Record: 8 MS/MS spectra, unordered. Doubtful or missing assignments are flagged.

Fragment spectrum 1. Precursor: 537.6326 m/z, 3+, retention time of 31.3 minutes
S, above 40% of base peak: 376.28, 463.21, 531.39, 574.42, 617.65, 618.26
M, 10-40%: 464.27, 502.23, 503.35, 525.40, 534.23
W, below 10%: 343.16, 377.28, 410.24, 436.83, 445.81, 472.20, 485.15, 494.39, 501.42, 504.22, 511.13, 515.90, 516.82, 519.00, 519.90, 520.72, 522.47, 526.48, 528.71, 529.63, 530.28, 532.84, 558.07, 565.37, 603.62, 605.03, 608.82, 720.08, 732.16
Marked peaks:
m/z 376.28: y1
m/z 463.21: y2
m/z 534.23: y3
m/z 343.16: b1
m/z 574.42: b11^2
m/z 617.65: b12^2
m/z 494.39: b9-H2O^2
m/z 531.39: p-H2O^3
m/z 377.28: y1 isotope
m/z 464.27: y2 isotope
Proposed peptide: (tmt)-IGSASSSADAASK(tmt) via the M+1 peak [very high]
Chemical formula: C61[13C]8H118N16[15N]2O25; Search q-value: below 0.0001; Source protein: Dual E2 ubiquitin-conjugating enzyme/E3 ubiquitin-protein ligase BIRC6 (Birc6, O88738); Precursor neutral mass: 1609.876 Da (M+1 peak); Stretches of unproven order: G2-A10

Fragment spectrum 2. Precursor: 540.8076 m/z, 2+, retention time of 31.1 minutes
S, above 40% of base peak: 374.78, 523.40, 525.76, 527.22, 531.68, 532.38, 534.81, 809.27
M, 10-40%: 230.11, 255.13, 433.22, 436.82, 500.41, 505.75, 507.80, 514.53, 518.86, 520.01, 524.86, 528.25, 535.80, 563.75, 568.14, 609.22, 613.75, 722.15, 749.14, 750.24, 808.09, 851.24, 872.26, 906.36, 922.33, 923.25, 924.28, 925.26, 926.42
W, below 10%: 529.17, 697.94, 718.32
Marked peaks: none made
Proposed peptide: unidentified
Precursor neutral mass: 1079.601 Da

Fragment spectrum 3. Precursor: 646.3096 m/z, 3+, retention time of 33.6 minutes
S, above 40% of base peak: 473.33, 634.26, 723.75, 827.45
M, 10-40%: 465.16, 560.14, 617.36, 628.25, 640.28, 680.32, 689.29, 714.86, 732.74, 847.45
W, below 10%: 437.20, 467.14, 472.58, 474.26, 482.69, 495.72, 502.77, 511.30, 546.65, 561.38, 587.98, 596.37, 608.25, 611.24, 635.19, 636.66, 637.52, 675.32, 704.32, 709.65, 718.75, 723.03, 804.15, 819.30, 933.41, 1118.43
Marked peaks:
m/z 473.33: y2
m/z 704.32: y5
m/z 819.30: y6
m/z 502.77: y8^2
m/z 804.15: b6
m/z 933.41: b7
m/z 467.14: b7^2
m/z 495.72: b8^2
m/z 1118.43: b9
m/z 617.36: b10^2
m/z 689.29: b12^2
m/z 732.74: b13^2
m/z 465.16: y7-H2O^2
m/z 608.25: b10-H2O^2
m/z 680.32: b12-H2O^2
m/z 723.75: b13-H2O^2
m/z 560.14: y3 or b9^2
m/z 675.32: b5 or y11^2
m/z 640.28: p-H2O^3
Proposed peptide: (tmt)-GDDASEEGQN(deam)GSSPK(tmt) [very high]
Chemical formula: C72[13C]8H127N19[15N]2O34; Mass error: +0.3 ppm; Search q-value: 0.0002; Source protein: Alpha-adducin (Add1, Q9QYC0); Precursor neutral mass: 1935.907 Da; Stretches of unproven order: G1-E6, G11-S12, P14-K15

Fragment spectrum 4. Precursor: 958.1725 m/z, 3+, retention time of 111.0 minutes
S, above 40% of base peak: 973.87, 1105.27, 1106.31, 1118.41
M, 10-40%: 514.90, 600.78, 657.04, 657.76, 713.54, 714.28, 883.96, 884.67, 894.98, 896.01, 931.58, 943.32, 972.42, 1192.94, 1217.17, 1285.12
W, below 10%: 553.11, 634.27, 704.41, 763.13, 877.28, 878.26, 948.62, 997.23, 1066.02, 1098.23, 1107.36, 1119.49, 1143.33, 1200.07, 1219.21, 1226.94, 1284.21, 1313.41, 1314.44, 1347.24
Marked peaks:
m/z 1105.27: y9
m/z 972.42: y17^2
m/z 1313.41: b10
m/z 883.96: b14^2
m/z 1285.12: b21^2
m/z 877.28: y7-H2O
m/z 714.28: b11^2 or y12-H2O^2
m/z 1106.31: y9 isotope
Proposed peptide: (tmt)-LNNDENVDGLLVQLPLPEHIDER via the M+1 peak [moderate]
Precursor neutral mass: 2871.496 Da (M+1 peak)

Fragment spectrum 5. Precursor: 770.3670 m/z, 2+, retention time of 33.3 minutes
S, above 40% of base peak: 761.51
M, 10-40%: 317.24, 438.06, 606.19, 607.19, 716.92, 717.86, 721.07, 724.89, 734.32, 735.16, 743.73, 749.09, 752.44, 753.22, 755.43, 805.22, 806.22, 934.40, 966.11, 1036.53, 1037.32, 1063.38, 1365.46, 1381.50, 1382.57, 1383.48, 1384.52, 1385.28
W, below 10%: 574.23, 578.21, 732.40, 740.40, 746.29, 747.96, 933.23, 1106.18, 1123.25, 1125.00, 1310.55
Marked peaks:
m/z 574.23: y5
m/z 933.23: y8
m/z 317.24: b1
m/z 606.19: b3
m/z 1036.53: b7
m/z 1123.25: b8
m/z 1106.18: b8-NH3
m/z 578.21: a3
m/z 734.32: y6 or b4
m/z 805.22: b5 or y7
Proposed peptide: (tmt)-SC(cam)EQAC(cam)ASLQR via the M+1 peak [low] or (tmt)-SC(cam)EQ(deam)AC(cam)ASLQR [low] or (tmt)-SC(cam)EQAC(cam)ASLQ(deam)R [very low]
Source protein: Probable helicase with zinc finger domain (Helz, Q6DFV5); Precursor neutral mass: 1538.719 Da (M+1 peak)

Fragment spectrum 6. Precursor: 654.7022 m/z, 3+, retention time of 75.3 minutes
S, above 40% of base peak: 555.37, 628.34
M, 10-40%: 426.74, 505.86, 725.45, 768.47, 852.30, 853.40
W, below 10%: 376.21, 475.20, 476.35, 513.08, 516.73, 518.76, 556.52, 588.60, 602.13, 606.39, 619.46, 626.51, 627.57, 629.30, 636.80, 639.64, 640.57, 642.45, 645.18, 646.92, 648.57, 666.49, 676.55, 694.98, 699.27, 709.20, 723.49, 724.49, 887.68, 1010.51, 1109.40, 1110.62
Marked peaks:
m/z 852.30: y8
m/z 426.74: y8^2
m/z 476.35: y9^2
m/z 1010.51: b8
m/z 505.86: b8^2
m/z 1109.40: b9
m/z 555.37: b9^2
m/z 724.49: y14^2 or b12^2
m/z 768.47: y15^2 or b13^2
m/z 853.40: y8 isotope
Proposed peptide: (tmt)-VPSEPSALVPELSPGPR via the M+1 peak [moderate]
Precursor neutral mass: 1961.085 Da (M+1 peak)

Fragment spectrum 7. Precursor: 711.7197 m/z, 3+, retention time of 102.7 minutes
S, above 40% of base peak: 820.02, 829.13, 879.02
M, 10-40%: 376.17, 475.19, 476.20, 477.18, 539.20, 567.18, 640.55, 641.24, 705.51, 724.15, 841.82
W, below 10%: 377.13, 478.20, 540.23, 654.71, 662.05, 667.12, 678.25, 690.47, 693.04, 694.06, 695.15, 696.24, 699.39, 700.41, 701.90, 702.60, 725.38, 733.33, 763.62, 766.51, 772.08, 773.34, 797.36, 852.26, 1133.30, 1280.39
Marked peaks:
m/z 376.17: y1
m/z 539.20: y2
m/z 667.12: y3
m/z 724.15: y4
m/z 852.26: y5
m/z 693.04: b4
m/z 1133.30: b8
m/z 567.18: b8^2
m/z 1280.39: b9
m/z 640.55: b9^2
m/z 733.33: b11^2
m/z 797.36: b12^2
m/z 879.02: b13^2
m/z 654.71: y9-H2O^2
m/z 705.51: p-H2O^3
m/z 377.13: y1 isotope
m/z 540.23: y2 isotope
Proposed peptide: (tmt)-NDSFIVDLFQGQYK(tmt) via the M+1 peak [very high]
Chemical formula: C93[13C]8H152N20[15N]2O28; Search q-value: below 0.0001; Source protein: Ubiquitin carboxyl-terminal hydrolase 19 (Usp19, Q3UJD6); Precursor neutral mass: 2132.137 Da (M+1 peak); Stretches of unproven order: N1-F4, I5-L8

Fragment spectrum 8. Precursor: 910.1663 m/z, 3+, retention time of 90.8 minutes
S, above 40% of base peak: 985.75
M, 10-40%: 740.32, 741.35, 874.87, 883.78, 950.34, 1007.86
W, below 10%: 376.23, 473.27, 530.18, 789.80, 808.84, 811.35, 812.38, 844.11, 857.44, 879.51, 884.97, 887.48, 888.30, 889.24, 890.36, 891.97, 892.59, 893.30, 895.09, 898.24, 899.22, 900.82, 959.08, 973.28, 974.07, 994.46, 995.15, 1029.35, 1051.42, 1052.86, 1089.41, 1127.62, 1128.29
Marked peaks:
m/z 376.23: y1
m/z 473.27: y2
m/z 530.18: y3
m/z 740.32: y5
m/z 811.35: y6
m/z 893.30: y15^2
m/z 985.75: y17^2
m/z 959.08: b16^2
m/z 994.46: b17^2
m/z 950.34: b16-H2O^2 or b16-NH3^2
Proposed peptide: (tmt)-NVTLTLAEEASQEAETAPLGPK(tmt) via the M+1 peak [high]
Chemical formula: C113[13C]8H201N27[15N]2O41; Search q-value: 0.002; Source protein: Amyloid beta precursor protein binding family B member 1 (Apbb1, Q9QXJ1); Precursor neutral mass: 2727.477 Da (M+1 peak); Stretches of unproven order: N1-T5, L6-A7, E8-T16, P18-L19

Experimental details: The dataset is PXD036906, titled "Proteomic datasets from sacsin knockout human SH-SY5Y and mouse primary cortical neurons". The sample was obtained from Mus musculus. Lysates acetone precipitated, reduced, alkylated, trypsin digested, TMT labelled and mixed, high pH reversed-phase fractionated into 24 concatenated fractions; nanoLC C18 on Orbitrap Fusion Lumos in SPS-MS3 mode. The protein sample was treated with trypsin for digestion. Fragmentation mode: CID. Fragments were measured at unit resolution, so match them within 0.5 m/z.